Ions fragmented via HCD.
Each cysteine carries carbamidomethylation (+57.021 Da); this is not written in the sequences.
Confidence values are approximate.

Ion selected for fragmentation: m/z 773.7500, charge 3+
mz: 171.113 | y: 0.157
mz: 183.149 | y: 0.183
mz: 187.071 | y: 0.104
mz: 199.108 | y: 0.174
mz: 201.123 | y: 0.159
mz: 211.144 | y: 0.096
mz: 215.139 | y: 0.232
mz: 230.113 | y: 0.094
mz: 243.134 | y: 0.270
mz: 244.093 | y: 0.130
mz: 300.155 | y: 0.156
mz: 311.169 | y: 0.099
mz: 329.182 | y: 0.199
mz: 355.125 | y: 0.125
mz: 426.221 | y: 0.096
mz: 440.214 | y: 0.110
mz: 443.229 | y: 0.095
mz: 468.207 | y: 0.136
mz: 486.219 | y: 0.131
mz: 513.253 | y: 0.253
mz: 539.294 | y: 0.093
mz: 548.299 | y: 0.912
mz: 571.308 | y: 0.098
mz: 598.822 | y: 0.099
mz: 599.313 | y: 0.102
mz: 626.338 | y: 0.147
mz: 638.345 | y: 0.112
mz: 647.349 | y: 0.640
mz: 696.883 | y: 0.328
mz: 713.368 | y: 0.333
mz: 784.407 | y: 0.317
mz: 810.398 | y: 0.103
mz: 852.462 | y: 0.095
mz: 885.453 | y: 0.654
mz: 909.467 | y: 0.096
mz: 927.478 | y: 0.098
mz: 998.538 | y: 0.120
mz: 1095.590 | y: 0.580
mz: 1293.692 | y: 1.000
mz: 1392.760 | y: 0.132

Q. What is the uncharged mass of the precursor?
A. The neutral mass is 2318.228 Da, from (m/z − 1.00728) × 3.

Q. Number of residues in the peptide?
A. It contains 22 residues.

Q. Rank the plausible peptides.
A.
* IEGEGLQTVVPTPITASLSHNR (99%)

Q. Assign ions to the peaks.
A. 171.11: int(GL), 183.15: int(PI-CO), 187.07: int(EG), 199.11: int(PT), 201.12: int(TV), 211.14: int(PI), 215.14: a2, 230.11: int(QT), 243.13: b2, 244.09: int(GEG), 300.16: b3, 311.17: int(QTV-H2O), 329.18: int(QTV), 426.22: y3, 443.23: y8^2, 468.21: b5-H2O, 486.22: b5, 513.25: y4, 539.29: y10-H2O^2, 548.30: y10^2, 598.82: y11^2, 626.34: y5, 638.35: y12-H2O^2, 647.35: y12^2, 696.88: y13^2, 713.37: y6, 784.41: y7, 810.40: b8-H2O, 852.46: y16-NH3^2, 885.45: y8, 909.47: b9-H2O, 927.48: b9, 998.54: y9, 1095.59: y10, 1293.69: y12, 1392.76: y13

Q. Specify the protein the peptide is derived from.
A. tRNA-splicing endonuclease subunit Sen15 (TSEN15, Q8WW01), residues 97 to 118.

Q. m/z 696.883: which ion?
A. The ion y13^2 accounts for m/z 696.883: the last 13 residues (VPTPITASLSHNR), charge 2+.

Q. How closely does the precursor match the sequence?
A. The calculated value is m/z 773.7483, and the resulting error is +2.2 ppm.

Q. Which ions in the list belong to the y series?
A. y3, y4, y5, y6, y7, y8, y9, y10, y11, y12 and y13.